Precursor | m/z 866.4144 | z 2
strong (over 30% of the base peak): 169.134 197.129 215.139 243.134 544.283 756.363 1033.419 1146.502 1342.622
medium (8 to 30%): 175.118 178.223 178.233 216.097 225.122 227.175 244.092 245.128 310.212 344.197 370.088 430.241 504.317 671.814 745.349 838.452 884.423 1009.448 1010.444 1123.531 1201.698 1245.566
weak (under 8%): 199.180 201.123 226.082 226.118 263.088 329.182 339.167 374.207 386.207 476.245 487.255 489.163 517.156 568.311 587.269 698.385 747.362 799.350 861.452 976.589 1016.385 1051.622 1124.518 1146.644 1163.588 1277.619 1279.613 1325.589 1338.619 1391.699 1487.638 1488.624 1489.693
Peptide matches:
1. ELFPVLC(mmts)QPDNPSAR - 99%
Modifications: methylthio (MMTS) blocking on C7
Precursor mass error: +1.3 ppm
Share of listed intensity explained: 73%
Cleavages seen: 10 of 14
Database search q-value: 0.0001
Protein match: ATP-dependent RNA helicase DHX8 (Dhx8, A2A4P0)
Location: 117-131
Organism: Mus musculus
Neutral mass: 1730.814 Da
Annotated peaks: int PV-CO = 169.134, y1+ = 175.118, int PV = 197.129, a2+ = 215.139, b2-H2O+ = 225.122, int QP = 226.118, b2+ = 243.134, int FP = 245.128, int LC(mmts) = 263.088, int PVL = 310.212, int FPV = 344.197, y4+ = 430.241, b4+ = 487.255, y5+ = 544.283, b5-H2O+ = 568.311, int PVLC(mmts)Q = 587.269, y12++ = 671.814, y13++ = 745.349, y7+ = 756.363, y8+ = 884.423, y9-NH3+ = 1016.385, y9+ = 1033.419, y10+ = 1146.502, y11+ = 1245.566, y12-NH3+ = 1325.589, y12+ = 1342.622, y13+ = 1489.693

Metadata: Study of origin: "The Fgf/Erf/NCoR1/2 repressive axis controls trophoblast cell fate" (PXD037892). The origin of the sample is Mus musculus. Sample conditions: strain: TSGFP trophoblast stem cell line; material: trophoblast stem cells; genotype: Tbl1x-3xFlag overexpression; treatment: PD0325901; dose: 3 µM; extract: anti-FLAG co-immunoprecipitation of nuclear extract, on-bead digest; method: Orbitrap Fusion Lumos. Enzymatic digestion was performed using trypsin. The fragmentation method was HCD.